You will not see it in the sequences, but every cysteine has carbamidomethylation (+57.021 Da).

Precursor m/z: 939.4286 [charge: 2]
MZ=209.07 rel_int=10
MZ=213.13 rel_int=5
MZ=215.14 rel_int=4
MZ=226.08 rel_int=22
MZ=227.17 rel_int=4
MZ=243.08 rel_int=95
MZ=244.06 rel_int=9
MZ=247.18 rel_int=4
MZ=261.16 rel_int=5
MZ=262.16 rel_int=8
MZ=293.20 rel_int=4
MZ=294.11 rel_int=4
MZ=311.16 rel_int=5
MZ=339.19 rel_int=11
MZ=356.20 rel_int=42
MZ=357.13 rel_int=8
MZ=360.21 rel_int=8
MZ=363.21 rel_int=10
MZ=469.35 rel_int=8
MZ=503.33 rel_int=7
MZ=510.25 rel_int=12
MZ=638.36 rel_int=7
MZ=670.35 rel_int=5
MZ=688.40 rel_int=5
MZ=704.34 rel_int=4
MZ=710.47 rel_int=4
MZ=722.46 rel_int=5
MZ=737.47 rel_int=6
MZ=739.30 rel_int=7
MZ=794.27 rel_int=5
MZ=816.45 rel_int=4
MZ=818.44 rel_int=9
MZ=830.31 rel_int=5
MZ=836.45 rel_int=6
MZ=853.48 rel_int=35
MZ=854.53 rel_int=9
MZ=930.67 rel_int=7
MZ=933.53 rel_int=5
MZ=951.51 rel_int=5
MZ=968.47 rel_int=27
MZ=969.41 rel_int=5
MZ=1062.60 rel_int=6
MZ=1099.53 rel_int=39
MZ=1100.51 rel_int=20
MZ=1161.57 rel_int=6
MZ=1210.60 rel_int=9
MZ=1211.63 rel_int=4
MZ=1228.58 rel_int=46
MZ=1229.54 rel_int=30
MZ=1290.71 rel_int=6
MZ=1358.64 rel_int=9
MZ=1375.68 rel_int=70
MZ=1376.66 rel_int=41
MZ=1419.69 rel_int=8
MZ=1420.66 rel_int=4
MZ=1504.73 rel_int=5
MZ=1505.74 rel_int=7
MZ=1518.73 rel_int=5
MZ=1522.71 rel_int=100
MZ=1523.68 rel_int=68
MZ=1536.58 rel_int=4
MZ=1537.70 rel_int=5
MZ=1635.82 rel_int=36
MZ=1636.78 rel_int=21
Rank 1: NQIFFEMDNTQFTSR (99%)
Molecular formula: C82H120N22O27S | Calculated mass: 1876.8414 Da | Intensity explained: 85%
Interpreted peaks: 215.14 (a2), 226.08 (b2-NH3), 243.08 (b2), 262.16 (y2), 339.19 (b3-NH3), 356.20 (b3), 357.13 (b3 M+1), 363.21 (y3), 503.33 (b4), 510.25 (y4), 638.36 (y5), 688.40 (y11++), 722.46 (y6-NH3), 739.30 (y6), 818.44 (y13++), 836.45 (y7-NH3), 853.48 (y7), 854.53 (y7 M+1), 930.67 (precursor-H2O++), 951.51 (y8-NH3), 968.47 (y8), 969.41 (y8 M+1), 1099.53 (y9), 1100.51 (y9 M+1), 1210.60 (y10-H2O), 1228.58 (y10), 1229.54 (y10 M+1), 1358.64 (y11-NH3), 1375.68 (y11), 1376.66 (y11 M+1), 1504.73 (y12-H2O), 1505.74 (y12-NH3), 1522.71 (y12), 1523.68 (y12 M+1), 1635.82 (y13), 1636.78 (y13 M+1)

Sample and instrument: An anaerobic enrichment culture dominated by Acetobacterium wieringae (with a minor Comamonas sp.) was grown on H2/bicarbonate with or without isoprene to find proteins involved in isoprene reduction to methylbutene. Label-free comparative metaproteomics of replicate cultures from both conditions was combined with metagenome-assembled genomes. Protein cleavage by trypsin. The instrument in this experiment was Orbitrap Fusion Lumos; ions were fragmented by HCD. Fragment m/z values are accurate only to about 0.5.